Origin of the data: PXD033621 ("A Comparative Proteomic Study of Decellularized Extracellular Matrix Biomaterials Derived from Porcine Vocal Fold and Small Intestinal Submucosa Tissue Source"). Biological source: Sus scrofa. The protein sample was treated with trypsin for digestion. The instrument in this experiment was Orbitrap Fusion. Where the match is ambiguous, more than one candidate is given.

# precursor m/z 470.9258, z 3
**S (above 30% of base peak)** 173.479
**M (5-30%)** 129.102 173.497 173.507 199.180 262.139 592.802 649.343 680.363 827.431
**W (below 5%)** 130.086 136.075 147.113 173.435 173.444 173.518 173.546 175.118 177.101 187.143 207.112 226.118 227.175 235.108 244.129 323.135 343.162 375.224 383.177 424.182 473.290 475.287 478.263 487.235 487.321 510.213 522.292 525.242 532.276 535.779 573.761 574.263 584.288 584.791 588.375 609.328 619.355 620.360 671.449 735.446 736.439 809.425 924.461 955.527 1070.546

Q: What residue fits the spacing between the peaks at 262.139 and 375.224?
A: The spacing of 113.085 matches leucine or isoleucine (L/I), whose residue mass is 113.084.

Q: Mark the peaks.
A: 147.113: y1 +K; 262.139: y2 +D; 375.224: y3 +I; 522.292: y4 +F; 609.328: y5 +S; 680.363: y6 +A; 827.431: y7 +F; 955.527: y8 +K; 478.263: y8^2; 1070.546: y9 +D; 535.779: y9^2; 592.802: y10^2 +N; 649.343: y11^2 +L; 227.175: b2 +IL; 129.102: y1-18; 130.086: y1-17; 244.129: y2-18; 809.425: y7-18; 584.288: y10-17^2; 199.180: a2; 343.162: internal LND; 584.791: y10-17^2+i

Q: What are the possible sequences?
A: ILNDKFASFIDK
Probability: 0.99

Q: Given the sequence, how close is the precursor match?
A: The error is +0.1 ppm, given a calculated m/z of 470.9258.